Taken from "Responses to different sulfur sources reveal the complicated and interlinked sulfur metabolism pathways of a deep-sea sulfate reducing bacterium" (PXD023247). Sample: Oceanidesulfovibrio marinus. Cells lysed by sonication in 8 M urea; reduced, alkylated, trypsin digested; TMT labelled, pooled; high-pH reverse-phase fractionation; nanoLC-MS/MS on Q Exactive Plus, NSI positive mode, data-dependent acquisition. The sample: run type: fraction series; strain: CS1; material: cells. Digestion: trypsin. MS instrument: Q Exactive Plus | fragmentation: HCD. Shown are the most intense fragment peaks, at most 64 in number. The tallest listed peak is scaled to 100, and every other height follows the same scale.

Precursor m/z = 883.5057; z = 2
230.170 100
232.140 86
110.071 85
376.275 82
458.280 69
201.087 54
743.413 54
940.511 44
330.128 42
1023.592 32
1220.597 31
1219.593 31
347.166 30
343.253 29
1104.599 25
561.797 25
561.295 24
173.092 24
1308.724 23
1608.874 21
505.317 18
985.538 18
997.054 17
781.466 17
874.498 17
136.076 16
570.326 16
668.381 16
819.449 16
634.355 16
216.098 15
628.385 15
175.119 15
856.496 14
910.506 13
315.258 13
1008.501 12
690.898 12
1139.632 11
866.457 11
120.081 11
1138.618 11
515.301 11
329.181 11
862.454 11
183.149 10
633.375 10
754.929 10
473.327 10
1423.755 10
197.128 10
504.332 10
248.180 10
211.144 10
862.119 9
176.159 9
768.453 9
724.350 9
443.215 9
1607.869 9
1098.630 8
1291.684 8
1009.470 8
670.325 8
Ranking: {"(+229.16)-LN(+0.98)GLDIELYEK(+229.16)": "almost certain"}
Theoretical neutral mass: 1764.9915 Da | Error: +3.0 ppm
Ions assigned: {"136.076": "immonium Y", "230.170": "cleaved tag", "315.258": "a1", "343.253": "b1", "376.275": "y1", "458.280": "b2", "505.317": "y2", "515.301": "b3", "561.295": "y7-NH3++", "561.797": "y7-NH3++ iso1", "628.385": "b4", "668.381": "y3", "743.413": "b5", "781.466": "y4", "856.496": "b6", "874.498": "parent-H2O++", "910.506": "y5", "985.538": "b7", "1023.592": "y6", "1098.630": "b8", "1138.618": "y7", "1308.724": "y9", "1423.755": "y10"}